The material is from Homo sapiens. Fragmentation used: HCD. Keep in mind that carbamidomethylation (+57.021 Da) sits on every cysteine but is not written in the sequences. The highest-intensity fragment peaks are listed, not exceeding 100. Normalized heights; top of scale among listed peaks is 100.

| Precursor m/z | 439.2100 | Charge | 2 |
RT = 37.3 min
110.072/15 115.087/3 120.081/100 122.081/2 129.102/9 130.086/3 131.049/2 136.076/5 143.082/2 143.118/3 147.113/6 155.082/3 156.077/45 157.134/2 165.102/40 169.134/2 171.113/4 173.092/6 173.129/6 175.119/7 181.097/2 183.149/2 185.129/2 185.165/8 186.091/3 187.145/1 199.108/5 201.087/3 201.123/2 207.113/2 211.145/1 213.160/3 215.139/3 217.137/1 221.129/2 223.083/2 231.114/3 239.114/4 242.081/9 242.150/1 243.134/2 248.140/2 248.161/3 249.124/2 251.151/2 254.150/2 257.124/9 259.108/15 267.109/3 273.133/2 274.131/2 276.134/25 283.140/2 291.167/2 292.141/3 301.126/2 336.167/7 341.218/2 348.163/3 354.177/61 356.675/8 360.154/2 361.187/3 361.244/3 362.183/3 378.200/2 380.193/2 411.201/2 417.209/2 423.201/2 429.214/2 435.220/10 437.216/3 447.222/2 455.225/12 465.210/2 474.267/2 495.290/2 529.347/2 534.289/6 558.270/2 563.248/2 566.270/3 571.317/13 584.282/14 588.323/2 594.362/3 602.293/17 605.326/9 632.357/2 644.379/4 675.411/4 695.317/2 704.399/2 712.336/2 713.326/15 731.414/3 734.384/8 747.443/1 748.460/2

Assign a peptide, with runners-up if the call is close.
FQFTPTH
Probability: 90%

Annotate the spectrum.
110.072 -> immonium H | 120.081 -> immonium F | 156.077 -> y1 | 171.113 -> int. TP-CO | 181.097 -> int. TP-H2O | 199.108 -> int. TP | 221.129 -> int. FT-CO | 231.114 -> int. FT-H2O | 239.114 -> y2-H2O | 248.140 -> a2 | 249.124 -> int. FT | 257.124 -> y2 | 259.108 -> b2-NH3 | 276.134 -> b2 | 336.167 -> y3-H2O | 354.177 -> y3 | 356.675 -> y6-H2O 2+ | 423.201 -> b3 | 437.216 -> y4-H2O | 447.222 -> int. FTPT | 455.225 -> y4 | 584.282 -> y5-H2O | 602.293 -> y5 | 712.336 -> y6-H2O | 713.326 -> y6-NH3